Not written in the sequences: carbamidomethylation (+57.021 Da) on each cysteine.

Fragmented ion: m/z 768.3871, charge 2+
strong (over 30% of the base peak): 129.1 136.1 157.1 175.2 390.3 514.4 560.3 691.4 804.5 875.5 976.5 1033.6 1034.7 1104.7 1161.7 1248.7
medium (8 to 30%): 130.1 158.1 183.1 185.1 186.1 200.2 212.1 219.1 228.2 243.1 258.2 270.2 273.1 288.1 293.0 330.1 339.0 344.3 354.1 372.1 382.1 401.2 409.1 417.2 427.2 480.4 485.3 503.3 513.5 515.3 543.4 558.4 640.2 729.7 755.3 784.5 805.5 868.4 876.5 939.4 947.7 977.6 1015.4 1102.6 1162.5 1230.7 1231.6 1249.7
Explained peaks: 129.1 a2 | 157.1 b2 | 175.2 y1 | 228.2 y2-H2O | 270.2 b3-H2O | 288.1 b3 | 390.3 y4 | 485.3 b6-H2O | 503.3 b6 or y5 | 560.3 b7 or y6 | 691.4 y7 | 804.5 y8 | 805.5 y8 isotope | 875.5 y9 | 876.5 y9 isotope | 976.5 y10 | 977.6 y10 isotope | 1033.6 y11 | 1034.7 y11 isotope | 1104.7 y12 | 1161.7 y13 | 1162.5 y13 isotope | 1231.6 y14-NH3 | 1248.7 y14 | 1249.7 y14 isotope
First choice: GVMSGAGTALMGIGSAR (99%)
Calculated monoisotopic mass: 1534.7596 Da
Precursor error: +0.0 ppm
Explained intensity: 57%
Backbone bonds with an ion: 11 of 16
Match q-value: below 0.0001
Protein match: Cell division protein FtsZ (ftsZ, I7GBM4)
Protein positions: 236-252
Neutral mass: 1534.760 Da

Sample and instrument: Taxonomy: Mycolicibacterium smegmatis. Proteolysis was carried out with trypsin. The measurements were made on Orbitrap Fusion. Low-resolution MS/MS; allow 0.5 m/z on fragment masses.